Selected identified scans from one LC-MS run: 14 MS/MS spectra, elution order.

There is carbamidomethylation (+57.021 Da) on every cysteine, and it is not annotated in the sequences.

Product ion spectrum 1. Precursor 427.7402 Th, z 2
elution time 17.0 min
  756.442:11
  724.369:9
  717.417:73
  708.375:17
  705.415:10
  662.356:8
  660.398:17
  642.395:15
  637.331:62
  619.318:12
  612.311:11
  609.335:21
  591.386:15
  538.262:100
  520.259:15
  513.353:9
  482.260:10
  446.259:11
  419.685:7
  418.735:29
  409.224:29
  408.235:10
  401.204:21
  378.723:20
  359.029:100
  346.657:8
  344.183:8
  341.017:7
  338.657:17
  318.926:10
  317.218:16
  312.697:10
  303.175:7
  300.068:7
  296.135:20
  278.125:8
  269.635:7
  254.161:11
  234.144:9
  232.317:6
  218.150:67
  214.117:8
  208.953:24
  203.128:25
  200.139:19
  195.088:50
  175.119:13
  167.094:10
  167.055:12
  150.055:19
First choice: HGTIEVAK
Confidence: 0.99
Fragment matches:
y2: 218.15
y3: 317.22
y4: 446.26
y6: 660.40
y7: 717.42
b2: 195.09
b3: 296.14
b4: 409.22
b5: 538.26
b5²⁺: 269.64
b6: 637.33
b7: 708.38
y2-H2O: 200.14
b3-H2O: 278.13
b5-H2O: 520.26
b6-H2O: 619.32
a2: 167.09
a6: 609.34
p-H2O²⁺: 418.74
TIE internal: 344.18
GTIE internal: 401.20

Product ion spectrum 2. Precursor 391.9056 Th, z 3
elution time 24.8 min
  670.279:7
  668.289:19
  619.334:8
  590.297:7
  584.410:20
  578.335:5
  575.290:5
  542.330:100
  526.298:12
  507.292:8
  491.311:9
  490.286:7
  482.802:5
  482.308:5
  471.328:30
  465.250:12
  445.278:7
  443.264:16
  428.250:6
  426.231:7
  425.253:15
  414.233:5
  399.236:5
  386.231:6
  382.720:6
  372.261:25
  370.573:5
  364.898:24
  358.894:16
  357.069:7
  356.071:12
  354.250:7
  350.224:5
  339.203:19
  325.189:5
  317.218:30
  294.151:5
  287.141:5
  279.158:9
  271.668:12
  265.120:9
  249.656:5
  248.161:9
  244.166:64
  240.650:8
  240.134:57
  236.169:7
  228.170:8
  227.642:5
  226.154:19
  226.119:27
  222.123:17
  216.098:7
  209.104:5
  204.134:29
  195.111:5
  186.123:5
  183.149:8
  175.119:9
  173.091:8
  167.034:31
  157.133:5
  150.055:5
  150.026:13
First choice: KVNTM[+15.9949]IVKPK
Confidence: 0.99
Fragment matches:
y2: 244.17
y3: 372.26
y4: 471.33
y4²⁺: 236.17
y5: 584.41
b2: 228.17
b4: 443.26
b5: 590.30
y2-H2O: 226.15
y3-H2O: 354.25
b3-NH3: 325.19
b4-H2O: 425.25
b4-NH3: 426.23
b5-CH4SO: 526.30
b5-NH3²⁺: 287.14
p-CH4SO³⁺: 370.57
p-NH3³⁺: 386.23

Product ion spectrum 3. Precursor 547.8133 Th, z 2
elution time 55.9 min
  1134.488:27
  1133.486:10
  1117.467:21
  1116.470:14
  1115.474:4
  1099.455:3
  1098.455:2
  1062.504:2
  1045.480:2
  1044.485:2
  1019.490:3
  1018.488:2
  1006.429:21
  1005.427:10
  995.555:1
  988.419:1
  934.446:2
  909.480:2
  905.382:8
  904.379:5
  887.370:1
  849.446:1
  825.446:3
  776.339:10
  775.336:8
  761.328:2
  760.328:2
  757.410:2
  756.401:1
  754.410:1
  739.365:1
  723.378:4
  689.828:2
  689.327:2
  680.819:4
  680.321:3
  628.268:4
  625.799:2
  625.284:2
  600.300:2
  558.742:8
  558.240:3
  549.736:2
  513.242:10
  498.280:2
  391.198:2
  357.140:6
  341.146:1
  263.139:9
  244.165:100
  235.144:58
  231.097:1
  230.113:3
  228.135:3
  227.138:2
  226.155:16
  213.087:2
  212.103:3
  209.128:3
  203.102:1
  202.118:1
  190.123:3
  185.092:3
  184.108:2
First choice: VGLAEHELVK
Confidence: 0.90
Fragment matches:
y6: 754.41
y7: 825.45
y9: 995.56
y9²⁺: 498.28
b8: 849.45

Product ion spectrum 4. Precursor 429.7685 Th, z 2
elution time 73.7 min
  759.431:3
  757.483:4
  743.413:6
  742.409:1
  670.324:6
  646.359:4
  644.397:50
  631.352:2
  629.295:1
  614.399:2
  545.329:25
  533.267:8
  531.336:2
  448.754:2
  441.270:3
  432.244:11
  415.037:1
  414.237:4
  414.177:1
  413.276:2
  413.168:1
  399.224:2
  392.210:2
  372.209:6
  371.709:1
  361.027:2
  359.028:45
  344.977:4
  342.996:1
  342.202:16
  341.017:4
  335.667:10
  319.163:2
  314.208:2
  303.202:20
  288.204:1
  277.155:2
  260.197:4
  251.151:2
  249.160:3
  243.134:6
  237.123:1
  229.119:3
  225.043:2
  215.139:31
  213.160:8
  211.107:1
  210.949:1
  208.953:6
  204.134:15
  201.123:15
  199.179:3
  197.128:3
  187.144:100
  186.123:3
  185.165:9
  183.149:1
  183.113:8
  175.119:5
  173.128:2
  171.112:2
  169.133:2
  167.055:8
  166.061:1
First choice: TLVLEVGK
Confidence: 0.99
Fragment matches:
y2: 204.13
y3: 303.20
y4: 432.24
y5: 545.33
y6: 644.40
y7: 757.48
b2: 215.14
b3: 314.21
y2-H2O: 186.12
y4-H2O: 414.24
b2-H2O: 197.13
a2: 187.14
LV-CO internal: 185.17
EV-CO internal: 201.12
EV-H2O internal: 211.11
LV internal: 213.16
EV internal: 229.12
LE internal: 243.13
VLE internal: 342.20
LEVG internal: 399.22
VLEV internal: 441.27

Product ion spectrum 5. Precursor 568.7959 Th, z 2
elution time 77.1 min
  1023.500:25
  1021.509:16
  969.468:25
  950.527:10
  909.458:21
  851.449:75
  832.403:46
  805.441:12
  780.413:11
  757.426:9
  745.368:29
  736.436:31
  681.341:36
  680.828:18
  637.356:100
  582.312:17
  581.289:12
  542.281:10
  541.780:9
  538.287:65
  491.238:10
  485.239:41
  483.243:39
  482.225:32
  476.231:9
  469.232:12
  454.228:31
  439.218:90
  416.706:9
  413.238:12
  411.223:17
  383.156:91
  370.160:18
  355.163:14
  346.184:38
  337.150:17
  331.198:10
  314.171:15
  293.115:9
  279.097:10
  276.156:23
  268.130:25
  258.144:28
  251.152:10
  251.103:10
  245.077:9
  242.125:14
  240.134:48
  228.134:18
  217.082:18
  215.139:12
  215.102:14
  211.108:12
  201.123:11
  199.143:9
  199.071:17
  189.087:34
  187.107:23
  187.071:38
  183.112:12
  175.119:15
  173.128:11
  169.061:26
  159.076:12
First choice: EGVDVVVYEK
Confidence: 0.99
Fragment matches:
y2: 276.16
y3: 439.22
y4: 538.29
y5: 637.36
y7: 851.45
y8: 950.53
b2: 187.07
b2-H2O: 169.06
b3-H2O: 268.13
b4-H2O: 383.16
b5-H2O: 482.23
b6-H2O: 581.29
a2: 159.08
a3: 258.14
VD-CO internal: 187.11
VV internal: 199.14
VD internal: 215.10
YE internal: 293.12
VDV internal: 314.17
VDVV internal: 413.24

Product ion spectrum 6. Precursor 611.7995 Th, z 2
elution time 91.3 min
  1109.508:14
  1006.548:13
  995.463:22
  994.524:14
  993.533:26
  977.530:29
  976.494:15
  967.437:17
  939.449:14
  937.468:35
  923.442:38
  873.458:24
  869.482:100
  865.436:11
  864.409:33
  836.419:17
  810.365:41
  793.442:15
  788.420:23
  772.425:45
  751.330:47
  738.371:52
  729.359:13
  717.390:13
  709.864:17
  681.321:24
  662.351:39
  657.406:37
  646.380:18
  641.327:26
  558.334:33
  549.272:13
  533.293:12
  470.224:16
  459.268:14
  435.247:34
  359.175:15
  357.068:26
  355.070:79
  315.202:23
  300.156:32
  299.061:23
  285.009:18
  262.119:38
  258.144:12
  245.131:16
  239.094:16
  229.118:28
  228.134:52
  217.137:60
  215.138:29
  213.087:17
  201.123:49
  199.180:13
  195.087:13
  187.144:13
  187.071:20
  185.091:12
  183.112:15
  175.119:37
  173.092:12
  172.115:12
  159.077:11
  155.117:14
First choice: DALLEGSFNEK
Confidence: 0.90
Fragment matches:
y6: 681.32
y7: 810.37
y8: 923.44
b2: 187.07
b3: 300.16
y2-H2O: 258.14
a2: 159.08

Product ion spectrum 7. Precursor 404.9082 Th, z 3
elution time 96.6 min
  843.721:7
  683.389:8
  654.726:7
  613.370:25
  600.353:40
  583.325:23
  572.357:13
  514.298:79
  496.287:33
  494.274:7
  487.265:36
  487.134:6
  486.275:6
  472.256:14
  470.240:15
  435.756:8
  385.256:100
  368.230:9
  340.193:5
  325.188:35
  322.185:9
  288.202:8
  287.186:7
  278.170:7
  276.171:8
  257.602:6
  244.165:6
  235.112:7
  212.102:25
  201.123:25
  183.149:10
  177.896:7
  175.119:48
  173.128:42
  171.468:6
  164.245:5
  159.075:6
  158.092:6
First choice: KFPNLVEPLR
Confidence: 0.99
Fragment matches:
y1: 175.12
y2: 288.20
y3: 385.26
y4: 514.30
y5: 613.37
b2: 276.17
b4: 487.27
b5: 600.35
y1-NH3: 158.09
y3-NH3: 368.23
y4-H2O: 496.29
b4-NH3: 470.24
b5-NH3: 583.33
a5: 572.36
PN internal: 212.10
PNL internal: 325.19
FPNL internal: 472.26

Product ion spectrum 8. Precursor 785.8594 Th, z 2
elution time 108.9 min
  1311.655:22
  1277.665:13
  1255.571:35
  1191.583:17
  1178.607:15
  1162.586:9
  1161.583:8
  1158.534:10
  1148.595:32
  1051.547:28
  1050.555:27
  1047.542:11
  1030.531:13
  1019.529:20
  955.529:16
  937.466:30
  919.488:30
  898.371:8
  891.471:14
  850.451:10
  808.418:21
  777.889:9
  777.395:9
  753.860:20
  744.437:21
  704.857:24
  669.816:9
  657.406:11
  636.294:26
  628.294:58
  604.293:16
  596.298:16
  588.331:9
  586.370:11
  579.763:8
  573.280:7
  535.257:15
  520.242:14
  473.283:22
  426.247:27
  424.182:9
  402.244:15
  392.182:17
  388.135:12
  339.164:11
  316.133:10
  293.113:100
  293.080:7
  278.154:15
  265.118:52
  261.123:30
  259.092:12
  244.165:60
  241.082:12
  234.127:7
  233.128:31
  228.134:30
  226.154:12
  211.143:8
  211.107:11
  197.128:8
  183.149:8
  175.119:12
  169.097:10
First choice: APM[+15.9949]PPIDMEM[+15.9949]PPGR
Confidence: 0.85
Fragment matches:
y1: 175.12
y4: 426.25
y5: 573.28
y10: 1158.53
y10²⁺: 579.76
y11: 1255.57
y11²⁺: 628.29
b2: 169.10
b3: 316.13
y11-CH4SO: 1191.58
y11-CH4SO²⁺: 596.30
p-CH4SO²⁺: 753.86
Another precursor seems to contribute: YEVQIEGYSSGIPK (2+, m/z 785.39): y2 244.17, b2 293.11, b3 392.18, b4 520.24, y6 588.33, y8 808.42, y9 937.47, y11 1178.61, y12 1277.67

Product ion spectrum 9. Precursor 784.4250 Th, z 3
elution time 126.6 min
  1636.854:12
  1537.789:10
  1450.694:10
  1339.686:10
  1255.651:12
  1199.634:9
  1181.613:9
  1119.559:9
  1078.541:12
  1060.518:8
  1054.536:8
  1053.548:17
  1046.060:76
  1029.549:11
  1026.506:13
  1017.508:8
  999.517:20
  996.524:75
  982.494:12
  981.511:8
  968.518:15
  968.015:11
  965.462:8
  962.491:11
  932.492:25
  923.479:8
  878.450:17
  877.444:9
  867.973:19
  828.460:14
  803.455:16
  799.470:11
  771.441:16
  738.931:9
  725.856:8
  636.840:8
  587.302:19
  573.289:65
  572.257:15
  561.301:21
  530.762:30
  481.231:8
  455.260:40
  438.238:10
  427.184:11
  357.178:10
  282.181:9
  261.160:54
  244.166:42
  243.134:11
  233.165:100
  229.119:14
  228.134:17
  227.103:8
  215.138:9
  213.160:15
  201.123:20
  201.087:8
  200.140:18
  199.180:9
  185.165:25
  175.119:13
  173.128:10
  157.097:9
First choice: FIVGAEEEVERPSIGVALPNPK
Confidence: 0.90
Fragment matches:
y2: 244.17
y4: 455.26
y4²⁺: 228.13
y14²⁺: 738.93
y15²⁺: 803.46
y16²⁺: 867.97
y17²⁺: 932.49
y18²⁺: 968.02
y19²⁺: 996.52
y20²⁺: 1046.06
b2: 261.16
y4-NH3: 438.24
a2: 233.17
VG internal: 157.10
SI-CO internal: 173.13
IV-CO internal: 185.17
AE internal: 201.09
SI internal: 201.12
IV internal: 213.16
EV internal: 229.12
ALP internal: 282.18
VGAE internal: 357.18
y18²⁺ isotope: 968.52

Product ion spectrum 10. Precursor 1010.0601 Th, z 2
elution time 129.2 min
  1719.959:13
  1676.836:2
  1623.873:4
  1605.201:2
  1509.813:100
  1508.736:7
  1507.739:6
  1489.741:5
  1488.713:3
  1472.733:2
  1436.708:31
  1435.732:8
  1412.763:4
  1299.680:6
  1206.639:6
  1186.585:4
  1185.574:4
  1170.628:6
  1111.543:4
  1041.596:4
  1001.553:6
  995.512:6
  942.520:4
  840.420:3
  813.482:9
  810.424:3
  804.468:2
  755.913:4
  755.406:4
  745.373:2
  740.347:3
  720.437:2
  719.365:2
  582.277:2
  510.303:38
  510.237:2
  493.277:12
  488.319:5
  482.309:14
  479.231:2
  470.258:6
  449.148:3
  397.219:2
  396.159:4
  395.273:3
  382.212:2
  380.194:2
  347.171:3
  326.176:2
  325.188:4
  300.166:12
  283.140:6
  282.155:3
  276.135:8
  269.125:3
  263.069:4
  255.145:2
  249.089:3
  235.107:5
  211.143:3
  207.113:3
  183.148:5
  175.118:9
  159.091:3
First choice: KGNPIPIEEVEPVESILR
Confidence: 0.99
Fragment matches:
y1: 175.12
y4: 488.32
y7: 813.48
y8: 942.52
y9: 1041.60
y10: 1170.63
y11: 1299.68
y12: 1412.76
y13: 1509.81
y13²⁺: 755.41
y15: 1719.96
b3: 300.17
b4: 397.22
b5: 510.30
b7: 720.44
b11: 1206.64
b3-H2O: 282.16
b3-NH3: 283.14
b4-NH3: 380.19
b5-NH3: 493.28
a5: 482.31
p-NH3²⁺: 1001.55
PI-CO internal: 183.15
PI internal: 211.14
GNP internal: 269.13
NPI internal: 325.19
y13²⁺ isotope: 755.91

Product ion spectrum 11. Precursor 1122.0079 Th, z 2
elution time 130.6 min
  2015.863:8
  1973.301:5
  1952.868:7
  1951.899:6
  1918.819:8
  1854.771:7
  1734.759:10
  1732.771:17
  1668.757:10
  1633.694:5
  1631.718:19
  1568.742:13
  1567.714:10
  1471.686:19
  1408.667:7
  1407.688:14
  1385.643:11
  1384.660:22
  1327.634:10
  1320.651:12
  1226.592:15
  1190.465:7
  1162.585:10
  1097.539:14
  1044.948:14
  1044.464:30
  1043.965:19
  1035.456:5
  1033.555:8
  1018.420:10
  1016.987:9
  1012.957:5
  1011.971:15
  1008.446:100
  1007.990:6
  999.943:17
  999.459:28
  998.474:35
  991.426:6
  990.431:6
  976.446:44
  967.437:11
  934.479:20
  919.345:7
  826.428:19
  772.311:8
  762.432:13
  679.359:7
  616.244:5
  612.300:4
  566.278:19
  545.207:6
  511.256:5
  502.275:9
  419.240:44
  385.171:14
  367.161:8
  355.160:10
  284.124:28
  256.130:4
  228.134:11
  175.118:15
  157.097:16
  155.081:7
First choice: GVAPGETCSGTEVGDFIM[+15.9949]PFR
Confidence: 0.99
Fragment matches:
y1: 175.12
y3: 419.24
y4: 566.28
y5: 679.36
y6: 826.43
y8: 998.47
y9: 1097.54
y10: 1226.59
y11: 1327.63
y12: 1384.66
y13: 1471.69
y14: 1631.72
y15: 1732.77
y17: 1918.82
y18²⁺: 1008.45
y19²⁺: 1043.97
b2: 157.10
b3: 228.13
b7: 612.30
y4-CH4SO: 502.28
y6-CH4SO: 762.43
y8-CH4SO: 934.48
y10-CH4SO: 1162.59
y12-CH4SO: 1320.65
y13-CH4SO: 1407.69
y14-CH4SO: 1567.71
y15-CH4SO: 1668.76
y18-CH4SO²⁺: 976.45
y19-CH4SO²⁺: 1011.97
y19-NH3²⁺: 1035.46
PG internal: 155.08
PGE internal: 284.12
APGE internal: 355.16
PGET internal: 385.17
y19²⁺ isotope: 1044.46

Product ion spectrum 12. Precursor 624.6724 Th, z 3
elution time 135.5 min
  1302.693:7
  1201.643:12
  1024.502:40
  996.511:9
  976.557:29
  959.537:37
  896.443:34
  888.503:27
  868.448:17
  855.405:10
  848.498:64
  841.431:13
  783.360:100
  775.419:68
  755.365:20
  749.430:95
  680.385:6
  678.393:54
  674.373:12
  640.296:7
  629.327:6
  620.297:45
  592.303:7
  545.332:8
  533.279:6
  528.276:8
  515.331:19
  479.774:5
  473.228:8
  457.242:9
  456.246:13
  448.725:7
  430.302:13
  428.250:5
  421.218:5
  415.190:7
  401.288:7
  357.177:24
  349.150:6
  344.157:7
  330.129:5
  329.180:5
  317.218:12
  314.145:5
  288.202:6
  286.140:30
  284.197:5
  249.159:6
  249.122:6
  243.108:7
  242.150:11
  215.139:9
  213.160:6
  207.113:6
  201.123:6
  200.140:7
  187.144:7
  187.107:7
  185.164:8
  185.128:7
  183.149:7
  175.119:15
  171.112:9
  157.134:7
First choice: RMQGFYLQVAYNILR
Confidence: 0.99
Fragment matches:
y1: 175.12
y2: 288.20
y3: 401.29
y4: 515.33
y5: 678.39
y6: 749.43
y7: 848.50
y8: 976.56
b4: 473.23
b5: 620.30
b6: 783.36
b7: 896.44
b7²⁺: 448.73
b8: 1024.50
y8-NH3: 959.54
a5: 592.30
a6: 755.37
a7: 868.45
a8: 996.51
VA internal: 171.11
LQ internal: 242.15
AYN internal: 349.15

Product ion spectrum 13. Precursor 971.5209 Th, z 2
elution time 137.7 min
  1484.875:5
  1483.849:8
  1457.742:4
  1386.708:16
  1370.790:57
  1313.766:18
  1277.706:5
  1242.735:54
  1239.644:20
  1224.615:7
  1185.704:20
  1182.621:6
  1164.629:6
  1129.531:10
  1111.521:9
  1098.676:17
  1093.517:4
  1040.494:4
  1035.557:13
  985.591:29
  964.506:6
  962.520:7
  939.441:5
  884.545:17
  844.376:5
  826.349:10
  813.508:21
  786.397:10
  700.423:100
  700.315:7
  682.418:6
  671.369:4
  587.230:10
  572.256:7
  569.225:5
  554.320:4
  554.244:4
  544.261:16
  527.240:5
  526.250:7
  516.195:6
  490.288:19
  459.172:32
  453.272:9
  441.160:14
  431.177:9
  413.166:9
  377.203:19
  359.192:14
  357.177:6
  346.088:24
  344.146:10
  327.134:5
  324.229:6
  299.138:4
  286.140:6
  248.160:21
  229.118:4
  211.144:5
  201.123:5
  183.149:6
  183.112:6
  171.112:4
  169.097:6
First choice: VALSNAFGFGGTNATLVFR
Confidence: 0.90
Fragment matches:
y10: 1035.56
y11: 1182.62
y12: 1239.64
y13: 1386.71
y14: 1457.74
y15²⁺: 786.40
b2: 171.11

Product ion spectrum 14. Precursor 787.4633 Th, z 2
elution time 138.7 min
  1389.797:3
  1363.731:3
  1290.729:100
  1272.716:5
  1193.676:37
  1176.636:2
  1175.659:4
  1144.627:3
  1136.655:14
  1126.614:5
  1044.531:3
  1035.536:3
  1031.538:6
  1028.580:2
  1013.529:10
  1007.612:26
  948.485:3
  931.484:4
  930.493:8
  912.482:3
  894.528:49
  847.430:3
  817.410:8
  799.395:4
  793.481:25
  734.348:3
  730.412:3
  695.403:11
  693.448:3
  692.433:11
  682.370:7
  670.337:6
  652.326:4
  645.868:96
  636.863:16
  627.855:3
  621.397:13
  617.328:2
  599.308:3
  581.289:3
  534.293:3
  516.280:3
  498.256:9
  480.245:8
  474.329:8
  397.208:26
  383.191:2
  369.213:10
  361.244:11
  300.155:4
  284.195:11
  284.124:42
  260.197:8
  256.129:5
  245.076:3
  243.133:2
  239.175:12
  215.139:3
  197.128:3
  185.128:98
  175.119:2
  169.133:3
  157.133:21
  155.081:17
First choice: IAVPGELTTAFLTLK
Confidence: 0.99
Fragment matches:
y2: 260.20
y3: 361.24
y4: 474.33
y5: 621.40
y6: 692.43
y7: 793.48
y8: 894.53
y9: 1007.61
y10: 1136.66
y11: 1193.68
y12: 1290.73
y12²⁺: 645.87
y13: 1389.80
y13²⁺: 695.40
b2: 185.13
b3: 284.20
y11-H2O: 1175.66
y12-H2O: 1272.72
y12-H2O²⁺: 636.86
a2: 157.13
PG internal: 155.08
VP-CO internal: 169.13
VP internal: 197.13
LT internal: 215.14
EL internal: 243.13
PGE internal: 284.12
GEL internal: 300.16
VPGE internal: 383.19
PGEL internal: 397.21
PGELT internal: 498.26

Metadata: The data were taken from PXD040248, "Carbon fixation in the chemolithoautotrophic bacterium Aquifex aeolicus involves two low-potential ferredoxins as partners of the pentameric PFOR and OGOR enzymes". Species of origin: Aquifex aeolicus. Recorded for this sample: strain: VF5; material: cells; medium: SME mineral medium with thiosulfate under H2/CO2; time: late exponential phase; extract: total protein extract (5% SDS), S-Trap digestion. Protease: trypsin. The spectra come from Q Exactive, and fragmentation was by HCD.